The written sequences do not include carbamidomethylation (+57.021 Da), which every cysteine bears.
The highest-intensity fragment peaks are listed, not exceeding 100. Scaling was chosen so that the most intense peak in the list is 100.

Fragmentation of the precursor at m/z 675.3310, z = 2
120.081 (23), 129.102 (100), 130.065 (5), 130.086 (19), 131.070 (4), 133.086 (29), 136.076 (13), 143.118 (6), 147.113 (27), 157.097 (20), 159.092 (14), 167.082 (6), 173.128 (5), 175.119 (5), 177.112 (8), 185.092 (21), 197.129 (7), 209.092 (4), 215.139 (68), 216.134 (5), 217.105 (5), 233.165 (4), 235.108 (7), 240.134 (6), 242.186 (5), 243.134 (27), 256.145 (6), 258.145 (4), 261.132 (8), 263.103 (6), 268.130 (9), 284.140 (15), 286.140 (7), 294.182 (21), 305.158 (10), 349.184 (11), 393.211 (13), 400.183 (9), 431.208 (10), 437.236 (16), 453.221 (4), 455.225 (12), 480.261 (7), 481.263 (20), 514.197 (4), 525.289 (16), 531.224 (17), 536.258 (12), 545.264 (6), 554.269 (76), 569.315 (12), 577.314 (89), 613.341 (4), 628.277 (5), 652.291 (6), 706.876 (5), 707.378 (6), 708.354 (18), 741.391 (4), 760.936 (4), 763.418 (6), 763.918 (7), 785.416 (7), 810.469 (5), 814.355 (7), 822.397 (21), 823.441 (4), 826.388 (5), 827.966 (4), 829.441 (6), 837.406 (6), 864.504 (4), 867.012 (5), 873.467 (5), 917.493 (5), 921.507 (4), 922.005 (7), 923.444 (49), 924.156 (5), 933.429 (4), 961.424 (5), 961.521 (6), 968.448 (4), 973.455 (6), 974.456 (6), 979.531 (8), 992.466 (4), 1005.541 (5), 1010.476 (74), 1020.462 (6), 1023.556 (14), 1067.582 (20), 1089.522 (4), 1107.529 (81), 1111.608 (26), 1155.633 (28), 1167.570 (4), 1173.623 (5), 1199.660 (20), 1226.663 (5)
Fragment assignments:
* 147.113 = y1 +K
* 294.182 = y2 +F
* 480.261 = y3 +W
* 577.314 = y4 +P
* 708.354 = y5 +M
* 822.397 = y6 +N
* 923.444 = y7 +T
* 1010.476 = y8 +S
* 1107.529 = y9 +P
* 554.269 = y9^2+
* 243.134 = b2 +LE
* 129.102 = y1-18
* 130.086 = y1-17
* 453.221 = y7-18^2+
* 992.466 = y8-18
* 1089.522 = y9-18
* 545.264 = y9-18^2+
* 215.139 = a2
* 157.097 = int. PS-28
* 167.082 = int. PS-18
* 185.092 = int. PS
* 256.145 = int. PW-28
* 268.130 = int. PST-18
* 284.140 = int. PW
* 286.140 = int. PST
* 400.183 = int. PSTN
* 431.208 = int. PWF
* 531.224 = int. PSTNM
* 628.277 = int. PSTNMP
* 120.081 = imm. F
* 159.092 = imm. W
Interpretation: LEPSTNMPWFK
Confidence: high
Elemental formula: C63H92N14O17S
Matched intensity: 61%
Bond coverage: 9 of 10
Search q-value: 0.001
Protein's organism: Drosophila melanogaster
Neutral mass: 1348.647 Da
Cleavage: one end was not made by the enzyme

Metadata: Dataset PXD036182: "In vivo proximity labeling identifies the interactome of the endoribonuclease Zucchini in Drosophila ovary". Origin (species): Drosophila melanogaster. Experimental condition: material: ovary; genotype: transgenic Zucchini-TurboID; treatment: bait: Zucchini-TurboID; extract: streptavidin-enriched biotinylated peptides. The digest was prepared with trypsin. Precursors were fragmented using HCD; instrument: Orbitrap Eclipse.